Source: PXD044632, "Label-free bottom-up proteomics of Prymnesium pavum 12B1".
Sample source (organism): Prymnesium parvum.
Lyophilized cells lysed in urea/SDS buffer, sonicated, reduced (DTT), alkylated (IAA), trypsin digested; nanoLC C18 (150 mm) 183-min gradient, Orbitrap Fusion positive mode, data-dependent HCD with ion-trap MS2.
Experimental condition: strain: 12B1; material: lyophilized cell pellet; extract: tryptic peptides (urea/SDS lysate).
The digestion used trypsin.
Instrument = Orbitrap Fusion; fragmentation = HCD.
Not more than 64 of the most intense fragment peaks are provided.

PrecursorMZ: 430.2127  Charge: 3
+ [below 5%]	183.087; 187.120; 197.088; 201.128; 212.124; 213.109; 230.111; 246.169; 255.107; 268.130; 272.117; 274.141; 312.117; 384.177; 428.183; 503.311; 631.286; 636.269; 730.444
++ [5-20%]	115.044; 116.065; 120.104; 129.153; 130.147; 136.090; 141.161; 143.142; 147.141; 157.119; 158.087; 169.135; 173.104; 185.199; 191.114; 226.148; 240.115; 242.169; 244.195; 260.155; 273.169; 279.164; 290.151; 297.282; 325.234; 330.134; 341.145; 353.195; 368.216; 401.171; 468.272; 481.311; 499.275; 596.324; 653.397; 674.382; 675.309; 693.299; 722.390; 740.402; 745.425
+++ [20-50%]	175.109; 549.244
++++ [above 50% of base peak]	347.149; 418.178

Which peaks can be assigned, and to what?
347.149: y7++ | 549.244: y5 | 740.402: b8 | 158.087: y1-NH3 | 722.390: b8-H2O | 481.311: b5 | 368.216: b4 | 330.134: y3-NH3 | 401.171: y4-NH3 | 226.148: b2 | 596.324: b6 | 290.151: y2 | 675.309: y7-H2O | 693.299: y7 | 636.269: y6

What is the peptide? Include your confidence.
KPAALDGSMAGDR
Confidence: firm, 99%

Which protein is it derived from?
Uncharacterized protein (AB1Y20_013864, A0AB34IE70), residues 50 to 62.

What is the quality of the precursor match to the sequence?
Theoretical m/z 430.2153; mass error -6.1 ppm.

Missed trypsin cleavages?
None present.

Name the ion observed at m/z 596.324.
The ion b6 accounts for m/z 596.324: the first 6 residues (KPAALD), charge 1+.